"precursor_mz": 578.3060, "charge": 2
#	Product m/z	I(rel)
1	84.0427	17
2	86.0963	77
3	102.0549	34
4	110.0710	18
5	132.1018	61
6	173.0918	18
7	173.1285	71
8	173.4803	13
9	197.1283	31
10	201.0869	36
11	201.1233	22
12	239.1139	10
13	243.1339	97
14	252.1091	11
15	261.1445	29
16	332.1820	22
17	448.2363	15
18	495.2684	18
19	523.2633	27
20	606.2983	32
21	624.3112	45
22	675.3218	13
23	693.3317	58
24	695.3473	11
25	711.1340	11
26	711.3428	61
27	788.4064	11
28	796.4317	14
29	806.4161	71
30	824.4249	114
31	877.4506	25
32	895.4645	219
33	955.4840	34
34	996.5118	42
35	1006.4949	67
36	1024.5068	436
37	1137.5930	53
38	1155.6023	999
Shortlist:
  SLANHTSIAEL | 99%
Chemical formula: C49H82N14O18; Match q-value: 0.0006; Protein's organism: Homo sapiens; Neutral mass: 1154.597 Da
Marked peaks: {"p": 1155.60, "b10": 1024.51, "b9": 895.46, "b8": 824.42, "y2-H2O": 243.13, "immonium L/I": 86.10, "a2": 173.13, "b8-H2O": 806.42, "b10-H2O": 1006.49, "y1": 132.10, "b7": 711.34, "b7-H2O": 693.33, "b6": 624.31, "a10": 996.51, "AE internal": 201.09, "immonium E": 102.05, "y9": 955.48, "b6-H2O": 606.30, "y2": 261.14, "b5": 523.26, "b9-H2O": 877.45, "b2": 201.12, "y3": 332.18, "a5": 495.27, "immonium H": 110.07, "AE-CO internal": 173.09, "b9^2+": 448.24, "a8": 796.43, "NH internal": 252.11, "HT internal": 239.11}

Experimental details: The sample under study is from Homo sapiens. Recorded for this sample: run type: fraction series; strain: SK-N-MC expressing HLA-A*02:01; material: cells; health: Ewing sarcoma; treatment: untreated; extract: HLA class I peptides (bb7.2 immunoprecipitation); fraction: 10. Take into account that no protease digestion was applied to these peptides. Acquisition was done on Orbitrap Fusion.